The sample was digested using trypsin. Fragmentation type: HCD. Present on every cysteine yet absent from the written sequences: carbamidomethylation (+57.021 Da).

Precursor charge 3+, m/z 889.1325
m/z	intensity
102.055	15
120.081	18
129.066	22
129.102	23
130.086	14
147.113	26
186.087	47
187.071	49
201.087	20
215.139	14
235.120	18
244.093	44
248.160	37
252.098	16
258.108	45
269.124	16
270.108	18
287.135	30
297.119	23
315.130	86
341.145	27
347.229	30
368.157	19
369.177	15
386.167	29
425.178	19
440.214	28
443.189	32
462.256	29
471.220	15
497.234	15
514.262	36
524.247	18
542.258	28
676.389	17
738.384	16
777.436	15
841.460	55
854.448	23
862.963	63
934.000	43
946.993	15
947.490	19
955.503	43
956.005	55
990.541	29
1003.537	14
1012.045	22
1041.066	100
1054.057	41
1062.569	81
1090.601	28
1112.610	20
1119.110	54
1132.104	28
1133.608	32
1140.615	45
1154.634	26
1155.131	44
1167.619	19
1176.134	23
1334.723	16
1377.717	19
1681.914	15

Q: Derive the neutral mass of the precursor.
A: 2664.376 Da, obtained as 3 × (m/z − 1.00728).

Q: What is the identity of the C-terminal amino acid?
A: Lysine, symbol K.

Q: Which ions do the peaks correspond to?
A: [(147.113, "y(1)"), (248.160, "y(2)"), (347.229, "y(3)"), (462.256, "y(4)"), (676.389, "y(6)"), (777.436, "y(7)"), (1377.717, "y(12)"), (862.963, "y(15)^2"), (955.503, "y(17)^2"), (1012.045, "y(18)^2"), (1062.569, "y(19)^2"), (1140.615, "y(21)^2"), (1176.134, "y(22)^2"), (129.066, "b(2)"), (186.087, "b(3)"), (315.130, "b(4)"), (386.167, "b(5)"), (443.189, "b(6)"), (542.258, "b(7)"), (129.102, "y(1)-18"), (130.086, "y(1)-17"), (854.448, "y(15)-17^2"), (946.993, "y(17)-17^2"), (1003.537, "y(18)-17^2"), (1054.057, "y(19)-17^2"), (1132.104, "y(21)-17^2"), (1167.619, "y(22)-17^2"), (297.119, "b(4)-18"), (368.157, "b(5)-18"), (425.178, "b(6)-18"), (524.247, "b(7)-18"), (738.384, "b(9)-18"), (287.135, "a(4)"), (514.262, "a(7)"), (187.071, "internal GE"), (201.087, "internal EA"), (215.139, "internal TL"), (235.120, "internal PH"), (244.093, "internal GGE"), (258.108, "internal GEA"), (102.055, "immonium E"), (947.490, "y(17)-17^2+i"), (956.005, "y(17)^2+i")]

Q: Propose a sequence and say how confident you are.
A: AGGEAGVTLGQPHLSRQ(+0.98)DLTTLDVTK (99%)

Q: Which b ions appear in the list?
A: b2, b3, b4, b5, b6 and b7.

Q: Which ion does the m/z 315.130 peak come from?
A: The annotation at m/z 315.130 is b(4), which stands for the first 4 residues (AGGE), charge 1+.

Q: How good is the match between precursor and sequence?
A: Theoretical m/z = 889.1312, thus error = +1.4 ppm.